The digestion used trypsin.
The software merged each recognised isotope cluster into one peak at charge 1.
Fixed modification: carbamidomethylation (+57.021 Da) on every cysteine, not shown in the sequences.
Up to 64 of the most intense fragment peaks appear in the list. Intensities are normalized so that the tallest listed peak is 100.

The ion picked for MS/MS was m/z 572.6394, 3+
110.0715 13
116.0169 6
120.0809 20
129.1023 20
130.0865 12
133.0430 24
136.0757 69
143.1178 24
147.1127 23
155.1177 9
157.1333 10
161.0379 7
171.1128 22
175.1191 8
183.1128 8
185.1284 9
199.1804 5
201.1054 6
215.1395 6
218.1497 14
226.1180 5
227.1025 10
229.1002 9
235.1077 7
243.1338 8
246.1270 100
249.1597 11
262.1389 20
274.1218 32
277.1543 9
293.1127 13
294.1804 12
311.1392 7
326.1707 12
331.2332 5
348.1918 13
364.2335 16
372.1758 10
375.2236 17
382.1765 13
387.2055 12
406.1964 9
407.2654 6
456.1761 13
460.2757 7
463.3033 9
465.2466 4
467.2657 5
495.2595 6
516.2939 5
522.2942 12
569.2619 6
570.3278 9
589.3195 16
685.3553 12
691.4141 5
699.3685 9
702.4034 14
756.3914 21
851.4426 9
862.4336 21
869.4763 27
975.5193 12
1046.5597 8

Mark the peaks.
y1 +K (147.1127), y2 +A (218.1497), y3 +I (331.2332), y4 +E (460.2757), y5 +E (589.3195), y6 +L (702.4034), b3 +LLH (364.2335), b4 +V (463.3033), b6 +LD (691.4141), b7 +C (851.4426), y1-18 (129.1023), y1-17 (130.0865), a2 (199.1804), int LEE (372.1758), int YLE (406.1964), int HVLD (465.2466), Imm-H (110.0715), Imm-C(cam) (133.0430), Imm-Y (136.0757)

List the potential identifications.
LLHVLDCYLEEIAK
Posterior probability: 99%

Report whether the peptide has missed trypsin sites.
It has none.

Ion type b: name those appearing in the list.
b3, b4, b6 and b7.